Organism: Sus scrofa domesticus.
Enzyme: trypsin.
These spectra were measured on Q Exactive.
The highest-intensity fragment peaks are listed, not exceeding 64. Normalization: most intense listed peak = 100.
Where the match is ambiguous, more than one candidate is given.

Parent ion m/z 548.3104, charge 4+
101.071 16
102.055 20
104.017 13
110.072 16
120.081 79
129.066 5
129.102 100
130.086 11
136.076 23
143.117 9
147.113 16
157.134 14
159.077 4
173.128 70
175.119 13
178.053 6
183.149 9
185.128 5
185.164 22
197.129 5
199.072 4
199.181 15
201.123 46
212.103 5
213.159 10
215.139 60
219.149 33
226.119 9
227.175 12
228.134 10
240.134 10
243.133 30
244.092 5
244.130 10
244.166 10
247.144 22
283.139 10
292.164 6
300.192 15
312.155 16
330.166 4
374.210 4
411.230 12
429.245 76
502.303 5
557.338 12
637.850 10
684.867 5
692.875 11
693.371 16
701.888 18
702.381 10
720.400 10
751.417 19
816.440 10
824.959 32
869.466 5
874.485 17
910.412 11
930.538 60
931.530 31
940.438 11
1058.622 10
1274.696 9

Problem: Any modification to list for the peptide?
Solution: Nope.

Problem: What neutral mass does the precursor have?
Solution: 2189.212 Da, i.e. (m/z − 1.00728) × 4.

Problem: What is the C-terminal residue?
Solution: Lysine (K)

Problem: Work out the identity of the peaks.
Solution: 101.071 [imm(Q)], 102.055 [imm(E)], 120.081 [imm(F)], 129.102 [y1-H2O], 130.086 [y1-NH3], 136.076 [imm(Y)], 147.113 [y1], 173.128 [int(SL-CO)], 185.164 [int(LV-CO)], 201.123 [int(SL)], 213.159 [int(LV)], 215.139 [a2], 219.149 [int(VF-CO)], 228.134 [int(VQ)], 243.133 [b2], 244.130 [int(DK)], 247.144 [int(VF)], 283.139 [int(PGQ)], 292.164 [int(YK)], 300.192 [int(SLV)], 312.155 [b3-H2O], 330.166 [b3], 429.245 [y4], 502.303 [int(KPIY)], 557.338 [y5], 637.850 [y11²⁺], 692.875 [y12-H2O²⁺], 693.371 [y12-NH3²⁺], 701.888 [y12²⁺], 720.400 [y6], 751.417 [y13²⁺], 816.440 [y14-NH3²⁺], 824.959 [y14²⁺], 874.485 [y15²⁺], 930.538 [y8], 1058.622 [y9], 1274.696 [y11]

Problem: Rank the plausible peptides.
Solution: {"IESLVFVQTDKPIYKPGQK": 0.99}

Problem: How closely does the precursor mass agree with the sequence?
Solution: The m/z calculates to 548.3097, so the error is +1.3 ppm.

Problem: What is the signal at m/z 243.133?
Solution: The ion at m/z 243.133 is b2, corresponding to the first 2 residues (IE), charge 1+.

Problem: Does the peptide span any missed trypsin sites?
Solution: None present.

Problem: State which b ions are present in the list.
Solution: b2 and b3.